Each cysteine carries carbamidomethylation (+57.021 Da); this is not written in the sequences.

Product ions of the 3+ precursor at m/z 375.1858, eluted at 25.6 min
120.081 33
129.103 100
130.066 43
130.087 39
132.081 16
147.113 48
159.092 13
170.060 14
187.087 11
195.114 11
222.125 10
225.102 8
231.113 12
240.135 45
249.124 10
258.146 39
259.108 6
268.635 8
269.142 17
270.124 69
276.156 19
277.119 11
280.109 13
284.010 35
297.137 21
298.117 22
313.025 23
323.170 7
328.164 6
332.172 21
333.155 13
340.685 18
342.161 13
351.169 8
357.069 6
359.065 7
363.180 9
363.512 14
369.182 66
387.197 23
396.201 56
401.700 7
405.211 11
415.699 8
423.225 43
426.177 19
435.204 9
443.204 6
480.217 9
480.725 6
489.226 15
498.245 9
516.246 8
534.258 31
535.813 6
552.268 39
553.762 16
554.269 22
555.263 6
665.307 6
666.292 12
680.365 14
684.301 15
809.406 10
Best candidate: QWEKEFEK, probability 0.99
PTMs: none | Elemental formula: C52H74N12O16 | Precursor error: +0.9 ppm | Explained intensity: 61% | Protein match: Tetratricopeptide repeat protein 4 (TTC4, O95801) | Measured neutral mass: 1122.536 Da | Stretches of unproven order: none
Fragment ions: 129.10 -> y1-H2O, 369.18 -> prec-H2O³⁺, 396.20 -> y6-H2O²⁺, 147.11 -> y1, 423.23 -> y3, 130.09 -> y1-NH3, 552.27 -> y4, 258.15 -> y2-H2O, 120.08 -> immonium F, 534.26 -> y4-H2O, 554.27 -> b4-H2O, 298.12 -> b2-NH3, 297.14 -> b2-H2O, 332.17 -> y5-NH3²⁺, 276.16 -> y2, 426.18 -> b3-H2O, 340.69 -> y5²⁺, 489.23 -> b7²⁺, 684.30 -> b5-NH3, 680.37 -> y5, 342.16 -> b5-H2O²⁺, 159.09 -> immonium W, 405.21 -> y6²⁺, 277.12 -> int. EF, 249.12 -> int. EF-CO, 809.41 -> y6, 498.25 -> y7²⁺, 480.22 -> b7-H2O²⁺, 415.70 -> b6-H2O²⁺, 351.17 -> b5²⁺, 259.11 -> int. EF-H2O, 555.26 -> b4-NH3

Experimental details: The sample was sourced from Homo sapiens. Fragmentation by HCD.